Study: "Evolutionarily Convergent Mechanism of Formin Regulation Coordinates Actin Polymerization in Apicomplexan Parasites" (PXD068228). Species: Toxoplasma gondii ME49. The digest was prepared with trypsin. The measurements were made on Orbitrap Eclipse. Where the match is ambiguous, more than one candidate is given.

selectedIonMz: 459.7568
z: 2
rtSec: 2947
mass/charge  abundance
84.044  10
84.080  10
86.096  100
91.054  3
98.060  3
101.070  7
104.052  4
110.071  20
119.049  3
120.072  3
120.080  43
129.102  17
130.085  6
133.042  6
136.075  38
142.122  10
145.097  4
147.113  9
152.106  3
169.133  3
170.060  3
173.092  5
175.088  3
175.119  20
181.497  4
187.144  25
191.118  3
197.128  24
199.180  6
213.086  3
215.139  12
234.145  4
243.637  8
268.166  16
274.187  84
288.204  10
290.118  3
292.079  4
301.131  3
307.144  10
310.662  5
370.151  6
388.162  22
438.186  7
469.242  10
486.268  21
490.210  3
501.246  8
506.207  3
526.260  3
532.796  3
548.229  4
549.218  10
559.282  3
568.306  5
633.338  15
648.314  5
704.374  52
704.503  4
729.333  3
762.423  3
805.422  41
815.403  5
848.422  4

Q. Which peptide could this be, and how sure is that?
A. ITAFPDVR
Certainty: 99%

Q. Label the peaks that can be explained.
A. 175.12 -> y1; 274.19 -> y2; 486.27 -> y4; 243.64 -> y4(2+); 633.34 -> y5; 704.37 -> y6; 805.42 -> y7; 215.14 -> b2; 469.24 -> y4-NH3; 197.13 -> b2-H2O; 268.17 -> b3-H2O; 187.14 -> a2; 145.10 -> int. TA-CO; 173.09 -> int. TA; 213.09 -> int. PD; 86.10 -> immonium L/I; 120.08 -> immonium F
Probable second peptide in the scan: SYHIFYQMC(+57.02)K, 3+, precursor 459.54. Ions: 147.11 -> y1; 307.14 -> y2; 388.16 -> b3; 438.19 -> y3; 501.25 -> b4; 648.31 -> b5